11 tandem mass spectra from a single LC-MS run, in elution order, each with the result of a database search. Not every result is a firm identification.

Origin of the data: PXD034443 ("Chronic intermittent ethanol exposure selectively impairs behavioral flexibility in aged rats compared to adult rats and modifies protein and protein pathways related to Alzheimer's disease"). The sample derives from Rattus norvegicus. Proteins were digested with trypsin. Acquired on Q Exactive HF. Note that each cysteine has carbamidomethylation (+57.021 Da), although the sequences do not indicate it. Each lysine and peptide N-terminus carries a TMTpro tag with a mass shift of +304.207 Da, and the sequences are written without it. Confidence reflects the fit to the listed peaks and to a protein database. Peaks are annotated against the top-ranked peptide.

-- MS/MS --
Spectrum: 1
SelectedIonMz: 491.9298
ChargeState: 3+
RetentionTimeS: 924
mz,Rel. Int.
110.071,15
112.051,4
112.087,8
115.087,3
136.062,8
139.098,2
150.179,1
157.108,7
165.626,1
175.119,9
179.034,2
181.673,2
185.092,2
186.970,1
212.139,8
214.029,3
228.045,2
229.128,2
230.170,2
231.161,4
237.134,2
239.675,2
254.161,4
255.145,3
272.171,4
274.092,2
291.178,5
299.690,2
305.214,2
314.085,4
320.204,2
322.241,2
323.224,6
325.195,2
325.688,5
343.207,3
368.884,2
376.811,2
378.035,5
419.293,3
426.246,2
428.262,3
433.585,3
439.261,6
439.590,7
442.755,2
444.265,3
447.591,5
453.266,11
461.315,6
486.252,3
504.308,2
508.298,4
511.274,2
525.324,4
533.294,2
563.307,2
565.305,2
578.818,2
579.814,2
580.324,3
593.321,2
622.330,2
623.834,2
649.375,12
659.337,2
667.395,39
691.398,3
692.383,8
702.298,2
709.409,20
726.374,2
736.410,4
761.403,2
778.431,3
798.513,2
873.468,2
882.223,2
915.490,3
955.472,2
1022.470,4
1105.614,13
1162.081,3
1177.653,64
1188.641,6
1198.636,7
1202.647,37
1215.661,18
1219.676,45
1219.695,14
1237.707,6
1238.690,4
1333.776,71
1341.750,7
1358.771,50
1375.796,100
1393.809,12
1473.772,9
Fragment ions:
  175.119 y1 +R
  272.171 y2 +P
  525.324 y4 +PR
  709.409 y6 +PS
  461.315 b1 +R
  231.161 b1^2
  299.690 b2^2 +H
  157.108 y1-H2O
  254.161 y2-H2O
  255.145 y2-NH3
  508.298 y4-NH3
  691.398 y6-H2O
  692.383 y6-NH3
  778.431 y7-H3PO4
  915.490 y8-H3PO4
  291.178 b2-NH3^2
  667.395 b3-H3PO4
  426.246 b5-H3PO4^2
  486.252 precursor-NH3^3
  1473.772 precursor
  110.071 immonium H
  112.087 immonium R-NH3
  305.214 whole tag
Interpretation: RHS[+79.9663]PSPRPR
Conf.: near certain, 98%

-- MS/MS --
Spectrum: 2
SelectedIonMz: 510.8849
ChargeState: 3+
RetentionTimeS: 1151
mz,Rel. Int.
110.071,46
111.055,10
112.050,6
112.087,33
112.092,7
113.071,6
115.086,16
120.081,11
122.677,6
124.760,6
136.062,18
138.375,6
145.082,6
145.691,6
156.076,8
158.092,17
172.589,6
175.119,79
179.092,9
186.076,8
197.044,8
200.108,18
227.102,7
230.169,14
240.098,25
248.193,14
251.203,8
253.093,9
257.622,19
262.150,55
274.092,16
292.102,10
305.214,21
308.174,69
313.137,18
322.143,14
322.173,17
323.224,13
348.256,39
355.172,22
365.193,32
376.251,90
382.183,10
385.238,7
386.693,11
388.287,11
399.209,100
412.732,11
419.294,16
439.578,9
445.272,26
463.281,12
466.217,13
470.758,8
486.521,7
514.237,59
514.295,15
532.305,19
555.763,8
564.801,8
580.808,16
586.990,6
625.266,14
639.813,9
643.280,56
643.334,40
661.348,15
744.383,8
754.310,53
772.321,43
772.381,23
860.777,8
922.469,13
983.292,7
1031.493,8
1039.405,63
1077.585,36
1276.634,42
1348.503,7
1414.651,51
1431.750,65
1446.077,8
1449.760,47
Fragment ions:
  175.119 y1 +R
  262.150 y2 +S
  399.209 y3 +H
  200.108 y3^2
  514.237 y4 +D
  257.622 y4^2
  643.280 y5 +E
  322.143 y5^2
  772.321 y6 +E
  376.251 b1 +A
  463.281 b2 +S
  158.092 y1-NH3
  382.183 y3-NH3
  625.266 y5-H2O
  313.137 y5-H2O^2
  754.310 y6-H2O
  445.272 b2-H2O
  532.305 b3-H3PO4
  661.348 b4-H3PO4
  348.256 a1
  253.093 int(DH)
  110.071 immonium H
  112.087 immonium R-NH3
  305.214 whole tag
Interpretation: ASS[+79.9663]EEEDHSR
Conf.: very likely, 90%
Other candidates: AS[+79.9663]SEEEDHSR (long shot, 10%)
The fragments leave the site open.

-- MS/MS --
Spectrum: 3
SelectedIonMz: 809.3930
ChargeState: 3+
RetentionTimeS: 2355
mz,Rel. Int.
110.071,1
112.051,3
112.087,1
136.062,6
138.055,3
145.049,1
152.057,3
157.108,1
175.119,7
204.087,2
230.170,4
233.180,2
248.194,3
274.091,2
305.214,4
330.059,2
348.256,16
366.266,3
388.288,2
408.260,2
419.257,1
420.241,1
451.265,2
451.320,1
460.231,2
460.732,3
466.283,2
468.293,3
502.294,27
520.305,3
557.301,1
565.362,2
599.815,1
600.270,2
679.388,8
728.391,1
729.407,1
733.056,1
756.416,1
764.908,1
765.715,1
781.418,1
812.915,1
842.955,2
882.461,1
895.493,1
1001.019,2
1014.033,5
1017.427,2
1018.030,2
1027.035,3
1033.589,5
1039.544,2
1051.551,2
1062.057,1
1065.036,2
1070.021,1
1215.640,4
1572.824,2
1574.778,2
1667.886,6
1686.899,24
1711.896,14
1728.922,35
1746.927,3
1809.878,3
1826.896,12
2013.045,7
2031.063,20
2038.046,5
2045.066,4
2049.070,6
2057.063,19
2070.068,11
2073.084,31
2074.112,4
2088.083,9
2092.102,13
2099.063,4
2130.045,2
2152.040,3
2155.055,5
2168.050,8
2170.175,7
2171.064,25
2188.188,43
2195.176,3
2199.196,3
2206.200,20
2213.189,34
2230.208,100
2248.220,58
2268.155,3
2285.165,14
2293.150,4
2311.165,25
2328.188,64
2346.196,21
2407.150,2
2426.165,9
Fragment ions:
  175.119 y1 +R
  468.293 y4 +PPV
  679.388 y6 +PN
  1033.589 y9 +PTR
  1826.896 y17
  419.257 b2 +GG
  600.270 b3 +T[+79.9663]
  157.108 y1-H2O
  451.265 y4-NH3
  1728.922 y17-H3PO4
  1809.878 y17-NH3
  502.294 b3-H3PO4
  2426.165 precursor
  112.087 immonium R-NH3
  305.214 whole tag
Interpretation: GGT[+79.9663]PAGSTRGS[+79.9663]PTRPNPPVR
Conf.: likely, 65%
Other candidates: GGT[+79.9663]PAGS[+79.9663]TRGSPTRPNPPVR (long shot, 10%); GGT[+79.9663]PAGSTRGSPT[+79.9663]RPNPPVR (long shot, 5%)
The fragments leave the site open.

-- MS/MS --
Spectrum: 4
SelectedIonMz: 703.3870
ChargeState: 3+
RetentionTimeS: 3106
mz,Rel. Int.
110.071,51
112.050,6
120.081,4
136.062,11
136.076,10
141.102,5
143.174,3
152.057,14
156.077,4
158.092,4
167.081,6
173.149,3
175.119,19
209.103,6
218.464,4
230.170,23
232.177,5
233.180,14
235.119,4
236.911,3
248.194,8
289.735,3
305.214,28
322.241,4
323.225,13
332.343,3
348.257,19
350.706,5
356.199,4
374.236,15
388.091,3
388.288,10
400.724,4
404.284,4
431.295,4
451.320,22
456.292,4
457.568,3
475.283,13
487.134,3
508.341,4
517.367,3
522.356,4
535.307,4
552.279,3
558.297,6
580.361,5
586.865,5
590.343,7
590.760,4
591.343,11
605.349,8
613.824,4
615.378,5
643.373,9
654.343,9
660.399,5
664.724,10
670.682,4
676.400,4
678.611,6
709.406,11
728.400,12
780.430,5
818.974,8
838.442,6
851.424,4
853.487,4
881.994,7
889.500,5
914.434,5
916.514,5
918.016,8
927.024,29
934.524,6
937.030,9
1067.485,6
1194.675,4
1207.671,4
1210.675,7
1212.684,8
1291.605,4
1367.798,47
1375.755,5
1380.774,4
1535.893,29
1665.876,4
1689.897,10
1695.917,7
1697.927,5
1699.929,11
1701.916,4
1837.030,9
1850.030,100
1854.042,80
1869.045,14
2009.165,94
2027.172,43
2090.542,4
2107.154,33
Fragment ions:
  451.320 y1 +K
  580.361 y2 +E
  709.406 y3 +E
  838.442 y4 +E
  1367.798 y6 +PK
  1535.893 y8 +PA
  818.974 y9^2 +T
  475.283 b2-H3PO4
  643.373 b4-H3PO4
  586.865 b6-H3PO4^2
  780.430 b9-H3PO4^2
  305.214 whole tag
Interpretation: S[+79.9663]TPAPKEEEK
Conf.: very likely, 85%

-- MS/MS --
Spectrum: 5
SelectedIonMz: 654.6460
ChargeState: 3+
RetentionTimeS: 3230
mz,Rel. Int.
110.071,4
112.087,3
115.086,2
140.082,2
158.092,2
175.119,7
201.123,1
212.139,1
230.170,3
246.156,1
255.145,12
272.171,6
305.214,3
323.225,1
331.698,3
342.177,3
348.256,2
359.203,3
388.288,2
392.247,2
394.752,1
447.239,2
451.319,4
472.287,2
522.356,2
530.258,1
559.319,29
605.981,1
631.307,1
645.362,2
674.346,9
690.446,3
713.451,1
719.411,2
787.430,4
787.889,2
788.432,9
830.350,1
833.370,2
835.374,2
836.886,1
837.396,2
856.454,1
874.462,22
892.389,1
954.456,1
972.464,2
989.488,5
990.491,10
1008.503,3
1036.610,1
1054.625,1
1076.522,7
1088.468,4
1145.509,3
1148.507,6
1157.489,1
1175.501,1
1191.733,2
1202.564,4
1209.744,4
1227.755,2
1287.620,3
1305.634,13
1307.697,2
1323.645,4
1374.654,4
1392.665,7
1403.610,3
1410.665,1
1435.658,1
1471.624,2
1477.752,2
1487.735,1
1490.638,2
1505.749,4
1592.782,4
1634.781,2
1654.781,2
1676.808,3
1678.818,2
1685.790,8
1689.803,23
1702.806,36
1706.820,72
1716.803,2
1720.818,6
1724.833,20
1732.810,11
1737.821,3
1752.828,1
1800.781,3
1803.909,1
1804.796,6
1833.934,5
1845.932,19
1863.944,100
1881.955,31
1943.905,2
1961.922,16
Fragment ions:
  175.119 y1 +R
  272.171 y2 +P
  359.203 y3 +S
  472.287 y4 +L
  559.319 y5 +S
  674.346 y6 +D
  787.430 y7 +L
  874.462 y8 +S
  989.488 y9 +D
  1076.522 y10 +S
  392.247 b1 +S
  331.698 b3^2 +NR
  719.411 b4 +G
  1088.468 b7 +S[+79.9663]SD
  1175.501 b8 +S
  1403.610 b10 +LD
  1490.638 b11 +S
  158.092 y1-NH3
  255.145 y2-NH3
  342.177 y3-NH3
  856.454 y8-H2O
  972.464 y9-NH3
  1202.564 y12-H3PO4
  645.362 b3-NH3
  788.432 b5-H3PO4
  990.491 b7-H3PO4
  1157.489 b8-H2O
  1305.634 b10-H3PO4
  1392.665 b11-H3PO4
  1505.749 b12-H3PO4
  1592.782 b13-H3PO4
  1961.922 precursor
  112.087 immonium R-NH3
  305.214 whole tag
Interpretation: SNRGS[+79.9663]SDSLDSLSPR
Conf.: near certain, 98%

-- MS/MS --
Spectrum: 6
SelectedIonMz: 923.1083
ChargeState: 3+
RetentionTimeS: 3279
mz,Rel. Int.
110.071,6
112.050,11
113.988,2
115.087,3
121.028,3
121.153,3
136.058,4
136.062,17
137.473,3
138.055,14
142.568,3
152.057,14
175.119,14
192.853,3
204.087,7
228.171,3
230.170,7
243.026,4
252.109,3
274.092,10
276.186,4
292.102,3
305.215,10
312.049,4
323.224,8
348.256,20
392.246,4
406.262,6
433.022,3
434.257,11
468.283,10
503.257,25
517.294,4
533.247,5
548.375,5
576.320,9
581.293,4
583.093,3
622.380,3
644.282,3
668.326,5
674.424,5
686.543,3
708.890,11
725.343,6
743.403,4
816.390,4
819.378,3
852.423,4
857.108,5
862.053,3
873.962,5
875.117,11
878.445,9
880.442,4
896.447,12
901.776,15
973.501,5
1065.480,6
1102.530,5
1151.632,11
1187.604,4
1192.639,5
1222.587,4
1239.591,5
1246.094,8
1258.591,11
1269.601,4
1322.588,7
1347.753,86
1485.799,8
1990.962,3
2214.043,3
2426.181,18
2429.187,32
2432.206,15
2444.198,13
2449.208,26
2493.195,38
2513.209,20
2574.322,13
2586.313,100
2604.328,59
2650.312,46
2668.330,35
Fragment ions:
  175.119 y1 +R
  503.257 y5
  468.283 y6^2 +K
  1151.632 y8 +SE
  576.320 y8^2
  1347.753 y10 +PV
  434.257 b1 +E
  581.293 b2 +M[+15.9949]
  668.326 b3 +S
  725.343 b4 +G
  1065.480 b7 +PNE
  708.890 y11-H3PO4^2
  517.294 b2-CH4SO
  1102.530 b8-CH4SO
  1322.588 b10-H3PO4
  406.262 a1
  901.776 precursor-CH4SO^3
  305.215 whole tag
Interpretation: EM[+15.9949]SGPNETSS[+79.9663]PVSEKPSGSR
Conf.: very likely, 95%

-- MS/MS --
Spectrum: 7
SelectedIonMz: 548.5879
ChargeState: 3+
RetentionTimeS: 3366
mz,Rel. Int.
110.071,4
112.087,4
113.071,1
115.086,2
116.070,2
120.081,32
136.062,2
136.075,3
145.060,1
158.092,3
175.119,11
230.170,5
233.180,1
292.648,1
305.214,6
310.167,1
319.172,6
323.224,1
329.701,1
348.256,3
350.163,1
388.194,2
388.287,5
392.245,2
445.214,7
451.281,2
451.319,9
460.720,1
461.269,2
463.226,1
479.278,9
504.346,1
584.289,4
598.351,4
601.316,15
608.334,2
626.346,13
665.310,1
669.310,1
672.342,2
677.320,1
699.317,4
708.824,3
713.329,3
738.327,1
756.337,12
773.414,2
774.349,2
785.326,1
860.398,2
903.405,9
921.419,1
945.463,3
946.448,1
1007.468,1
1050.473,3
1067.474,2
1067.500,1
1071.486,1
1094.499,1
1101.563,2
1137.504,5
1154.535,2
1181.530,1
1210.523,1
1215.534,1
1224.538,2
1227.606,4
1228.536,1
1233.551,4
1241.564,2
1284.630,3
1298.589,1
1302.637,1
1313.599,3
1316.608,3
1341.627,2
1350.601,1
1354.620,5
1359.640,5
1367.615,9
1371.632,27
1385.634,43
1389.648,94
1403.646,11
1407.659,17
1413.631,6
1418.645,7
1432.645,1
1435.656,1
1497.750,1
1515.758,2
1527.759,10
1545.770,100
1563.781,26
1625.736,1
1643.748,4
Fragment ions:
  175.119 y1 +R
  319.172 y3 +GS
  392.245 b1 +S
  479.278 b2 +S
  626.346 b3 +F
  773.414 b4 +F
  945.463 b6 +GD
  1101.563 b7 +R
  158.092 y1-NH3
  388.194 y4-H3PO4
  445.214 y5-H3PO4
  601.316 y6-H3PO4
  460.720 y9-H3PO4^2
  1067.500 y10-H3PO4
  1154.535 y11-H3PO4
  461.269 b2-H2O
  608.334 b3-H2O
  1227.606 b9-H3PO4
  1284.630 b10-H3PO4
  451.281 a2
  598.351 a3
  1643.748 precursor
  112.087 immonium R-NH3
  120.081 immonium F
  305.214 whole tag
Interpretation: SSFFGDRGS[+79.9663]GSR
Conf.: very likely, 95%

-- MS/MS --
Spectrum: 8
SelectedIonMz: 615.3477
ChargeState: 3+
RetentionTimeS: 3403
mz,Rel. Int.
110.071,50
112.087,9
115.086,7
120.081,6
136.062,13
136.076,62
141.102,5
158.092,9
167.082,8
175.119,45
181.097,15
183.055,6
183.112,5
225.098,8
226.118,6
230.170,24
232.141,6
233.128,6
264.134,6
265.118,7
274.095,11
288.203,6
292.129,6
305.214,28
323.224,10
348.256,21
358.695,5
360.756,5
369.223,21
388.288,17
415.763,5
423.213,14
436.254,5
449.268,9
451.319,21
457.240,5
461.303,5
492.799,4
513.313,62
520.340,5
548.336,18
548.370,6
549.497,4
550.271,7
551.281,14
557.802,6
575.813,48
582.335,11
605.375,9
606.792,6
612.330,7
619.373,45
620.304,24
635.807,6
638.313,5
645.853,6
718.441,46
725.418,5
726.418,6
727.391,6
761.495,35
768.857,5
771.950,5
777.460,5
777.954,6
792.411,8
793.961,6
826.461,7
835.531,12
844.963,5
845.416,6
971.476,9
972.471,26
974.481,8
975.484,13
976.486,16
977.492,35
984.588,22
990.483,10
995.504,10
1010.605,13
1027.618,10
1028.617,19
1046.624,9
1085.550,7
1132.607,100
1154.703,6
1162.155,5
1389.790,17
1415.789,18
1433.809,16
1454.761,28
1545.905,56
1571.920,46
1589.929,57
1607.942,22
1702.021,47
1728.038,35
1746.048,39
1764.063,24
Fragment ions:
  175.119 y1 +R
  232.141 y2 +G
  761.495 y4 +PK
  449.268 b2 +SG
  548.336 b3 +V
  619.373 b4 +A
  718.441 b5 +V
  158.092 y1-NH3
  415.763 y5-H3PO4^2
  1028.617 y7-H3PO4
  826.461 b11-H2O^2
  520.340 a3
  112.087 immonium R-NH3
  305.214 whole tag
Interpretation: SGVAVPTS[+79.9663]PKGR
Conf.: near certain, 98%

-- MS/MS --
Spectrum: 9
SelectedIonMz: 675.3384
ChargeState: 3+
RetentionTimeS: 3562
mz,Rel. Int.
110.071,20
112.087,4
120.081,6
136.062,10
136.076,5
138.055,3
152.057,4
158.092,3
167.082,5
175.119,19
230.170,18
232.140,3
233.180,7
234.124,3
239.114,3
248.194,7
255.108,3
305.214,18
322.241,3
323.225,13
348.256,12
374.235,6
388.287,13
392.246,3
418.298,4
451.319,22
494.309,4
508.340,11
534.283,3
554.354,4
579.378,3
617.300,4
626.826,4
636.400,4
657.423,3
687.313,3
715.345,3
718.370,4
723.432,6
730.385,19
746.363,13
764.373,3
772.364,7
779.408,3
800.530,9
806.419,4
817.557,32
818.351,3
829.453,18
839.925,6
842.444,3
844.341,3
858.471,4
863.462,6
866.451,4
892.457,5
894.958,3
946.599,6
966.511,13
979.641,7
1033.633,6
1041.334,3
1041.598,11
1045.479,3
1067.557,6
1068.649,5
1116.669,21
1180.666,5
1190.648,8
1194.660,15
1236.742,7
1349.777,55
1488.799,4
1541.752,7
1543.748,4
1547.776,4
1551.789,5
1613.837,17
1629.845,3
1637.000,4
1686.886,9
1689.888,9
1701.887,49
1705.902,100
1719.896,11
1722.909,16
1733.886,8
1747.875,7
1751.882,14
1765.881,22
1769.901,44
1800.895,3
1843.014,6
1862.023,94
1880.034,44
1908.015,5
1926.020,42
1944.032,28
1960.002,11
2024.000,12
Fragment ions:
  175.119 y1 +R
  817.557 y4 +PLK
  946.599 y5 +E
  1033.633 y6 +S
  1180.666 y7 +M[+15.9949]
  844.341 b4
  158.092 y1-NH3
  800.530 y4-NH3
  1116.669 y7-CH4SO
  1488.799 y10-CH4SO
  746.363 b4-H3PO4
  2024.000 precursor
  112.087 immonium R-NH3
  305.214 whole tag
Interpretation: S[+79.9663]QEDM[+15.9949]SEPLKR
Conf.: very likely, 90%

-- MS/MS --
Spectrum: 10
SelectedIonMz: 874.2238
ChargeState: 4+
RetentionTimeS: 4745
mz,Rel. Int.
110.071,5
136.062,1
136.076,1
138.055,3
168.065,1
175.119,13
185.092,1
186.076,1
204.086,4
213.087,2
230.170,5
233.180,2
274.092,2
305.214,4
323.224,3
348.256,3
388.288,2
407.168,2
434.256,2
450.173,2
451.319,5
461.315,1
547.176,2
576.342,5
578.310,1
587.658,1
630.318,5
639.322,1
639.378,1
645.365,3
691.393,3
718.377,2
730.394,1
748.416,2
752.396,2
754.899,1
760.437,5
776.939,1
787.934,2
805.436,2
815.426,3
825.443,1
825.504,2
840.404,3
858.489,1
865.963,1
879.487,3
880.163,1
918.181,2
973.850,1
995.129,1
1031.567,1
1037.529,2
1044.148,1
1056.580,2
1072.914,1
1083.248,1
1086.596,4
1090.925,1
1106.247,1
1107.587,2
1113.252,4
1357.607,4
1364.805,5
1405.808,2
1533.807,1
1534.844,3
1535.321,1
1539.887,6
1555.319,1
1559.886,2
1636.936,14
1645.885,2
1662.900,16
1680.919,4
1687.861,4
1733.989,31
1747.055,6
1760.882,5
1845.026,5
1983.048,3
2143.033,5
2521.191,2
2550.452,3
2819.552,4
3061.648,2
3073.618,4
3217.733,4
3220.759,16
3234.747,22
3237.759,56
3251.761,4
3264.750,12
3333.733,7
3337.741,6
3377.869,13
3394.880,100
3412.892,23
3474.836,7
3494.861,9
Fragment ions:
  175.119 y1 +R
  760.437 y6
  1539.887 y10
  1636.936 y11 +P
  1733.989 y12 +P
  461.315 b1 +R
  576.342 b2 +D
  752.396 b7^2
  1760.882 b9 +EQ
  858.489 y12-H2O^2
  1845.026 y13-NH3
  645.365 b3-H3PO4
  639.378 b6-H3PO4^2
  1405.808 b7-H3PO4
  1534.844 b8-H3PO4
  1662.900 b9-H3PO4
  3073.618 b18-H2O
  136.076 immonium Y
  305.214 whole tag
Interpretation: RDS[+79.9663]AEKQEQPPPSYKPLFLDR
Conf.: near certain, 99%

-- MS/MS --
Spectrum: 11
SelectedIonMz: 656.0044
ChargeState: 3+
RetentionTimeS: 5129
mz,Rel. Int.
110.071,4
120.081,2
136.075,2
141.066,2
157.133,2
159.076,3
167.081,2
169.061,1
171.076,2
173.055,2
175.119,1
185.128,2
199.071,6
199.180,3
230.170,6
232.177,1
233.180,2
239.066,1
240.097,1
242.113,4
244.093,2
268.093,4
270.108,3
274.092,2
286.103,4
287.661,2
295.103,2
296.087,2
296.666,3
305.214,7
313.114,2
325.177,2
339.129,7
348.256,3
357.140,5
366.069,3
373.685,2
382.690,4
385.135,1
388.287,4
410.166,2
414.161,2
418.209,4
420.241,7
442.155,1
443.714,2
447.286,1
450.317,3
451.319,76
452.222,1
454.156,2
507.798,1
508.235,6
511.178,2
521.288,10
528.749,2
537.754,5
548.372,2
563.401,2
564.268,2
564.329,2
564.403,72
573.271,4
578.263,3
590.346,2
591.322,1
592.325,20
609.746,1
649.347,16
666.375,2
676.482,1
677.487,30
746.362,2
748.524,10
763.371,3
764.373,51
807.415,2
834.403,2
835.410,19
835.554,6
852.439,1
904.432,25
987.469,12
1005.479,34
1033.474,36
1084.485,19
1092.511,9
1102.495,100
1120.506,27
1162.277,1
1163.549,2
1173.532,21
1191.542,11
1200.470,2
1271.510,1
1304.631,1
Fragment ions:
  451.319 y1 +K
  564.403 y2 +L
  677.487 y3 +L
  748.524 y4 +A
  835.554 y5 +S
  420.241 b1 +D
  521.288 b2 +T
  592.325 b3 +A
  649.347 b4 +G
  764.373 b5 +D
  835.410 b6 +A
  746.362 b5-H2O
  904.432 b7-H3PO4
  1033.474 b8-H3PO4
  1120.506 b9-H3PO4
  1200.470 b9-H2O
  1191.542 b10-H3PO4
  1271.510 b10-H2O
  1304.631 b11-H3PO4
  564.329 a3
  807.415 a6
  141.066 int(SA-H2O)
  157.133 int(AL-CO)
  159.076 int(SA)
  173.055 int(GD)
  185.128 int(AL)
  244.093 int(AGD)
  305.214 whole tag
Interpretation: DTAGDAS[+79.9663]ESALLK
Conf.: near certain, 99%